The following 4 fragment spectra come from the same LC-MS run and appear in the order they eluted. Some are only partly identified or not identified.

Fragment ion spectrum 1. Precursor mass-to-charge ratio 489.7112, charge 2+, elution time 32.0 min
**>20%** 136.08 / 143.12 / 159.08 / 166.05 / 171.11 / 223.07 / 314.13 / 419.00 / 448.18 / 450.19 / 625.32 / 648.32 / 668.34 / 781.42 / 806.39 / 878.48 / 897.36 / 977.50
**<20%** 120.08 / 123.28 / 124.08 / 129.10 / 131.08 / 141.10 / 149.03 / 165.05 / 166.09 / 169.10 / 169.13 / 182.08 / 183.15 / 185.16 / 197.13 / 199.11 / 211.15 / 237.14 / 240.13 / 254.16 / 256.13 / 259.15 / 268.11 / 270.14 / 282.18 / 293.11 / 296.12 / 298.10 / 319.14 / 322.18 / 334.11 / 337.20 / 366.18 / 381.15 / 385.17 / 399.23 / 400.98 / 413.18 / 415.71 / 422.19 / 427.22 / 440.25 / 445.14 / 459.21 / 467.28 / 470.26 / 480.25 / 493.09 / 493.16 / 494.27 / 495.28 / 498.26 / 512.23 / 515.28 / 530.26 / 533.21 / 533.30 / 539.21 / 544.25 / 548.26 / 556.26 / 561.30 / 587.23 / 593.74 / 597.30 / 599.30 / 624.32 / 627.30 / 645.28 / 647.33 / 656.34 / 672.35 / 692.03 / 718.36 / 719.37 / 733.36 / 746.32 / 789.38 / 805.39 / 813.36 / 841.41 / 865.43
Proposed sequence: APTDIEEGM(+15.99), 0.90
Fragment assignments: 166.05 -> y1 | 159.08 -> y2-CH4SO | 223.07 -> y2 | 385.17 -> b4 | 470.26 -> a5 | 169.10 -> b2 | 141.10 -> a2 | 334.11 -> y3-H2O | 498.26 -> b5 | 627.30 -> b6 | 746.32 -> y7-CH4SO | 813.36 -> b8 | 270.14 -> b3 | 599.30 -> a6 | 480.25 -> b5-H2O | 645.28 -> y6-CH4SO

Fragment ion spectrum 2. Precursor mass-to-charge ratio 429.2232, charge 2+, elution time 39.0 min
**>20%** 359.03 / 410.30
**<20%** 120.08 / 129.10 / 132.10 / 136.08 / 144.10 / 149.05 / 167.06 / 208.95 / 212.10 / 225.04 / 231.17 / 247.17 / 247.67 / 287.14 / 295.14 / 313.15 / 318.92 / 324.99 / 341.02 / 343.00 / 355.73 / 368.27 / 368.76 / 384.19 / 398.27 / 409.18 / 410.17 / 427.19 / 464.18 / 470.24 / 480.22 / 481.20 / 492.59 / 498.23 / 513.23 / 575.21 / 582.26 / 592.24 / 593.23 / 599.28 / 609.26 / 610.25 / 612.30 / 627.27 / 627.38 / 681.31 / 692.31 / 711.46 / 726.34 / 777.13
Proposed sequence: NPTNAEVL, 0.95
Fragment assignments: 627.27 -> b6 | 132.10 -> y1 | 498.23 -> b5 | 610.25 -> b6-NH3 | 481.20 -> b5-NH3 | 231.17 -> y2 | 599.28 -> a6 | 513.23 -> int(PTNAE) | 384.19 -> int(PTNA) | 212.10 -> b2 | 295.14 -> b3-H2O | 313.15 -> b3 | 427.19 -> b4 | 409.18 -> b4-H2O | 726.34 -> b7 | 612.30 -> int(PTNAEV) | 609.26 -> b6-H2O | 480.22 -> b5-H2O | 287.14 -> int(TNA) | 410.17 -> b4-NH3

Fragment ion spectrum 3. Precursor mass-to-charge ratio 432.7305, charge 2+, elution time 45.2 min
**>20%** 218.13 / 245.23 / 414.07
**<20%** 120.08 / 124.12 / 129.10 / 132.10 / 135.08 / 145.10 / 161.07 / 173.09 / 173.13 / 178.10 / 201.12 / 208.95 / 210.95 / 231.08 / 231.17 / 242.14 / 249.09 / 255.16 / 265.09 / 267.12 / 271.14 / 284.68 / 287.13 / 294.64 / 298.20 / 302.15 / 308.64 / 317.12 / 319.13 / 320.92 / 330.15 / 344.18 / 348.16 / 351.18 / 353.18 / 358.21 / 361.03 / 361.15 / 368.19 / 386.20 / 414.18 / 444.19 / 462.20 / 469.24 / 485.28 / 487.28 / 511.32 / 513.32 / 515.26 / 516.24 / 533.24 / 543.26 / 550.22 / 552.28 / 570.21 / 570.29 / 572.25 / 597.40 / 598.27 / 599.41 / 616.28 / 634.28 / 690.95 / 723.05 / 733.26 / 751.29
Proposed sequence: TAGGVM(+15.99)TVL, 0.90
Fragment assignments: 145.10 -> a2 | 173.09 -> b2 | 616.28 -> b7-H2O | 132.10 -> y1 | 386.20 -> b5 | 634.28 -> b7 | 368.19 -> b5-H2O | 533.24 -> b6 | 469.24 -> b6-CH4SO | 358.21 -> a5 | 570.29 -> b7-CH4SO | 287.13 -> b4 | 231.17 -> y2

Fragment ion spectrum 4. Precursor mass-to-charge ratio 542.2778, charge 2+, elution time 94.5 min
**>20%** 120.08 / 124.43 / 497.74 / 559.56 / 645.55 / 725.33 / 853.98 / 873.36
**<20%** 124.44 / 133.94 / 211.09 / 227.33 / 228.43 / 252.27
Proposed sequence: no reliable match

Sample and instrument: Organism: Homo sapiens. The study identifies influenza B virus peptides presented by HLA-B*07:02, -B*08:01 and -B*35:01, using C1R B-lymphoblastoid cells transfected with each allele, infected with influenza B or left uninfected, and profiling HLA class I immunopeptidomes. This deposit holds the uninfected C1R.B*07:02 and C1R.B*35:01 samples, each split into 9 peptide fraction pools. Cryomilled cell lysis, HLA-I immunoaffinity purification with W6/32, acid elution, RP-HPLC fractionation pooled into 9 pools, iRT peptides spiked; DDA LC-MS/MS on Q Exactive Plus. The sample: strain: C1R.B*35:01; material: B-lymphoblastoid cells; genotype: transfected with HLA-B*35:01; treatment: uninfected; extract: HLA class I peptides immunopurified with W6/32 antibody; fraction: pool 2. Digestion enzyme: none used.